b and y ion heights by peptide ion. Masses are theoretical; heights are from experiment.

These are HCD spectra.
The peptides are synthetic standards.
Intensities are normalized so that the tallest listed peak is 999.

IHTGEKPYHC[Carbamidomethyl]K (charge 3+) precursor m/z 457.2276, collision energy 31
BEGIN PEAKS
147.1128;210 y1
251.1503;999 b2
307.1435;460 y2
352.1979;80 b3
352.6629;370 y5^2+
416.7104;150 y6^2+
444.2024;290 y3
509.7424;110 y8^2+
538.2620;150 b5
560.2662;859 y9^2+
607.2657;180 y4
628.7957;150 y10^2+
704.3185;639 y5
832.4134;80 y6
END PEAKS

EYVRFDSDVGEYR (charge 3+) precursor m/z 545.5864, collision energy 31
BEGIN PEAKS
175.1190;90 y1
312.1610;30 y5^2+
338.1823;300 y2
449.2087;10 b7^2+
467.2249;90 y3
524.2463;999 y4
622.2888;90 y10^2+
623.3148;210 y5
671.8229;200 y11^2+
695.3511;20 b5
738.3417;60 y6
753.3546;40 y12^2+
810.3781;20 b6
825.3737;50 y7
1012.4371;140 b8
END PEAKS

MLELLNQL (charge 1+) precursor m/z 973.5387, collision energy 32
BEGIN PEAKS
245.1318;500 b2
260.1605;60 y2
374.1744;999 b3
487.2585;360 b4
600.3425;60 b5
714.3855;30 b6
842.4440;40 b7
END PEAKS

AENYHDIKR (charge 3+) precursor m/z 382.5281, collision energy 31
BEGIN PEAKS
175.1190;450 y1
201.0870;200 b2
208.6526;130 y3^2+
303.2139;300 y2
334.6956;889 y5^2+
416.2272;300 y6^2+
416.2980;659 y3
473.2487;250 y7^2+
531.3250;999 y4
537.7700;140 y8^2+
668.3839;839 y5
831.4471;170 y6
END PEAKS

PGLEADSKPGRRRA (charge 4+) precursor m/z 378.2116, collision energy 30
BEGIN PEAKS
155.0815;240 b2
238.1490;30 y6^3+
246.1561;30 y2
268.1656;170 b3
280.8474;30 y7^3+
308.1935;20 y5^2+
309.8580;999 y8^3+
348.2003;390 y9^3+
356.7199;719 y6^2+
371.8794;100 y10^3+
397.2082;180 b4
414.8936;70 y11^3+
420.7674;110 y7^2+
452.5883;120 y12^3+
464.2834;440 y8^2+
468.2453;70 b5
471.5954;260 y13^3+
521.7969;230 y9^2+
557.3154;519 y10^2+
583.2722;160 b6
621.8367;689 y11^2+
678.3787;10 y12^2+
END PEAKS